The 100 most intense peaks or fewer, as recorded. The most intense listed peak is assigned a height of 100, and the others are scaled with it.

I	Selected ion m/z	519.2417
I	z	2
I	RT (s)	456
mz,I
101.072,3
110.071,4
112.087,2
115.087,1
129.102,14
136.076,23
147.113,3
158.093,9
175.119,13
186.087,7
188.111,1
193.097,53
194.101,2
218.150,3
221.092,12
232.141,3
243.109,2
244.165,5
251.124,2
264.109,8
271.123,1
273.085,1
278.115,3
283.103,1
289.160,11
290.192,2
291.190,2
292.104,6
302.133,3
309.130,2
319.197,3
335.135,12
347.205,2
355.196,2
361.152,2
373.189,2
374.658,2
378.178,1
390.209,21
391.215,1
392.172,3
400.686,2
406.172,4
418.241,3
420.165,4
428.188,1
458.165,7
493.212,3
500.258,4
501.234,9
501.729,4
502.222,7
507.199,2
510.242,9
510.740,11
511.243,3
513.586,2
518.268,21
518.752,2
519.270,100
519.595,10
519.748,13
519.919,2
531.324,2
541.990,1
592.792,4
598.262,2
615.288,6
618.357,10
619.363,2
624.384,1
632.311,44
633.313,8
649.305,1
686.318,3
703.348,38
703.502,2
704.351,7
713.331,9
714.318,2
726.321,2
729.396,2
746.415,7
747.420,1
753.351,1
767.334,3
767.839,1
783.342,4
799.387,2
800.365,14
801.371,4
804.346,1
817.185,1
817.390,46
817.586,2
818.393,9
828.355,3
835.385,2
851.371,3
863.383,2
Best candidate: GYNANQTGGR (very high, 99%)
PTMs: none
Error: +0.2 ppm
Explained intensity: 54%
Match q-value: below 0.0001
Protein match: Transcription termination factor Rho (rho, B2UR37)
Fragment ions: y1 +R (175.119), y2 +G (232.141), y3 +G (289.160), y4 +T (390.209), y6 +NQ (632.311), y7 +A (703.348), y8 +N (817.390), b2 +GY (221.092), b3 +N (335.135), b4 +A (406.172), y1-NH3 (158.093), y5-H2O (500.258), y5-NH3(2+) (251.124), y6-NH3 (615.288), y7-NH3 (686.318), y8-H2O (799.387), y8-NH3 (800.365), y8-NH3(2+) (400.686), a2 (193.097), a4 (378.178), parent-H2O(2+) (510.242), internal-NA (186.087), internal-NQ (243.109), internal-YN (278.115), internal-NANQ (428.188), imm Q (101.072), imm R-NH3 (112.087), imm Y (136.076), a2 13C (194.101), y4 13C (391.215), parent-H2O(2+) 13C (510.740), parent-H2O(2+) 13C2 (511.243), y6 13C (633.313), y7 13C (704.351), y8-NH3 13C (801.371), y8 13C (818.393)

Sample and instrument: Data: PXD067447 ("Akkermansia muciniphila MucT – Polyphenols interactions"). Origin (species): Akkermansia muciniphila ATCC BAA-835. Conditions of this sample: strain: MucT (ATCC BAA-835); material: cells; medium: basal medium; treatment: vehicle control; time: 12 h. Proteolysis: trypsin. Data were collected with HCD fragmentation on Orbitrap Exploris 480.